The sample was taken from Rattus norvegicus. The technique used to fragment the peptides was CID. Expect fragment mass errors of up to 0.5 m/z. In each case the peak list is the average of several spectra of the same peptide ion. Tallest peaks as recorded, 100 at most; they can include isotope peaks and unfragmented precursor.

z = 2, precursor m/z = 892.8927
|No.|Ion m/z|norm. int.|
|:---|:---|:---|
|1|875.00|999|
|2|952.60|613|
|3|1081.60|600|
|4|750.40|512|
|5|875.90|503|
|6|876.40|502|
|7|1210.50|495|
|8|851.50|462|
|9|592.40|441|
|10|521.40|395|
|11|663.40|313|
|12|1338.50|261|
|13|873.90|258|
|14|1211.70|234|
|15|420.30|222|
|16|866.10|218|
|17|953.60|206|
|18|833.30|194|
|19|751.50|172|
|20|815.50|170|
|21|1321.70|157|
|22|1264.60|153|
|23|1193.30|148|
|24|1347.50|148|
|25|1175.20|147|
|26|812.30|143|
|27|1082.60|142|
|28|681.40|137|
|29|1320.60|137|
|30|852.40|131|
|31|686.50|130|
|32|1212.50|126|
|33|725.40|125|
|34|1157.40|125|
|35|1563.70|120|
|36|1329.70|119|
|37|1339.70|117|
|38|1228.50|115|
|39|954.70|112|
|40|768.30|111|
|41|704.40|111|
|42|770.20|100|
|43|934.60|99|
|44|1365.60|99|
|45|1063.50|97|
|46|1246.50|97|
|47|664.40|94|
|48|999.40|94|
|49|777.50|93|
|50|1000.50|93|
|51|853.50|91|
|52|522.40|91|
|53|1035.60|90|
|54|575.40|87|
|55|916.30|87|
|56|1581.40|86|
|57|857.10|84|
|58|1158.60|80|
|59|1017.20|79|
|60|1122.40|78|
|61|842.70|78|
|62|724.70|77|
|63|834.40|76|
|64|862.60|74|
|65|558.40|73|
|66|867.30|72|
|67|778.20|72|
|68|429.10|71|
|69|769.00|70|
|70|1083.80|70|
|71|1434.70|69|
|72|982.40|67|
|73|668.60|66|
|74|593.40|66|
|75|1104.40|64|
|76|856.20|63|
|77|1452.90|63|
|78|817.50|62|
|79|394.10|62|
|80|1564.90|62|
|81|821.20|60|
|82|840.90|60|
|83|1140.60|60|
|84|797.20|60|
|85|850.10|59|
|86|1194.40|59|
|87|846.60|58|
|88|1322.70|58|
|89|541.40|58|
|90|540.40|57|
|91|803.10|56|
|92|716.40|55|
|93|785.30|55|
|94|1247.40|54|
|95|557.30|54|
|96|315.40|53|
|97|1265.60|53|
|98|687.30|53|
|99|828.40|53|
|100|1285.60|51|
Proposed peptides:
1. SGSSQQEETTSAATSEGK (secure)
Molecular formula: C68H113N21O35; Monoisotopic mass: 1783.7708 Da; Matched intensity: 47%; Backbone bonds with an ion: 10 of 17; Taxon: Rattus norvegicus
Explained peaks: y4 at 420.30 | y5 at 521.40 | y5 M+1 at 522.40 | y11^2+ at 541.40 | b6-18 at 557.30 | b6-17 at 558.40 | b6 at 575.40 | y6 at 592.40 | y6 M+1 at 593.40 | y7 at 663.40 | y7 M+1 at 664.40 | b7 at 704.40 | y8 at 750.40 | y8 M+1 at 751.50 | y15^2+ at 777.50 | b8-18 at 815.50 | b8 at 833.30 | y9 at 851.50 | y9 M+1 at 852.40 | y10-18 or b9 at 934.60 | y10 at 952.60 | y10 M+1 at 953.60 | b10 at 1035.60 | y11 at 1081.60 | y11 M+1 at 1082.60 | b11 at 1122.40 | y12 at 1210.50 | y12 M+1 at 1211.70 | b13-18 at 1246.50 | b13-18 M+1 at 1247.40 | b13 at 1264.60 | b13 M+1 at 1265.60 | b14 at 1365.60 | b15-18 at 1434.70 | b16-18 at 1563.70